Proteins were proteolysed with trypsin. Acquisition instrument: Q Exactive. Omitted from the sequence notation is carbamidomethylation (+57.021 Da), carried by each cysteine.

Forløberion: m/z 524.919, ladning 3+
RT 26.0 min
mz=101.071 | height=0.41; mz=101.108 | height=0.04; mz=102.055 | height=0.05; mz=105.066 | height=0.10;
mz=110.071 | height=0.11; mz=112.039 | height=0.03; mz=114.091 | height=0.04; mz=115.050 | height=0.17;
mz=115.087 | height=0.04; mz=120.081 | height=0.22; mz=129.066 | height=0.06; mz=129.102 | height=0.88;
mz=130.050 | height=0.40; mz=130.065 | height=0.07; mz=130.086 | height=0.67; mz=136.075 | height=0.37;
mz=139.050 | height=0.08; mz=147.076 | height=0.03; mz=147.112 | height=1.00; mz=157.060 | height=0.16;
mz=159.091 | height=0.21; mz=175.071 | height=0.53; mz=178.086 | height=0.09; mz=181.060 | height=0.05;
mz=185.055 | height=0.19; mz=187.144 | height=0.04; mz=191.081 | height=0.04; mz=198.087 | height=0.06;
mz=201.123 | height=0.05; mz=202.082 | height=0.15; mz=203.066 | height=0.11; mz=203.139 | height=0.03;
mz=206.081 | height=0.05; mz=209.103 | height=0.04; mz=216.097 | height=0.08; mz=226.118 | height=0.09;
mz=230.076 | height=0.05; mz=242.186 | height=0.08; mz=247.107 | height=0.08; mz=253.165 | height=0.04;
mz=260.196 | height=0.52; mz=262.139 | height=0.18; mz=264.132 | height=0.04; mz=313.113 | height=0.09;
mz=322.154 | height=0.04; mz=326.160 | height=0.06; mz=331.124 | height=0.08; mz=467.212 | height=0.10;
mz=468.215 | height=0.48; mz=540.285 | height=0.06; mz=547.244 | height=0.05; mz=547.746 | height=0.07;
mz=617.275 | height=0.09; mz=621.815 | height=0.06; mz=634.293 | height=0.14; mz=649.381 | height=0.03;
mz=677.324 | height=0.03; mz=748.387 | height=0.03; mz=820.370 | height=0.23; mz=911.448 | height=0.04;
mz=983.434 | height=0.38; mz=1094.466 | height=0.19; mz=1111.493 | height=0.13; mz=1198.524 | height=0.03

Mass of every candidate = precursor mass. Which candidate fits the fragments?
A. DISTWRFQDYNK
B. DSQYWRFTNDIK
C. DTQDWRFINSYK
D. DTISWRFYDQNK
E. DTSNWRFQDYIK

Choice B (DSQYWRFTNDIK). Count the b and y ions that match: 1 for A, 8 for B, 1 for C, 1 for D and 2 for E.

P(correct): 0.99
Ions assigned: Q immonium at 101.07, K immonium at 101.11, F immonium at 120.08, y1-H2O at 129.10, y1-NH3 at 130.09, Y immonium at 136.08, y1 at 147.11, W immonium at 159.09, a2 at 175.07, b2-H2O at 185.06, internal SQ-H2O at 198.09, internal ND-CO at 202.08, b2 at 203.07, internal SQ at 216.10, internal ND at 230.08, y2-H2O at 242.19, y2 at 260.20, b3-H2O at 313.11, b3 at 331.12, y8^2 at 540.29, y9^2 at 621.82, y10-NH3^2 at 677.32, b7 at 983.43, b9 at 1198.52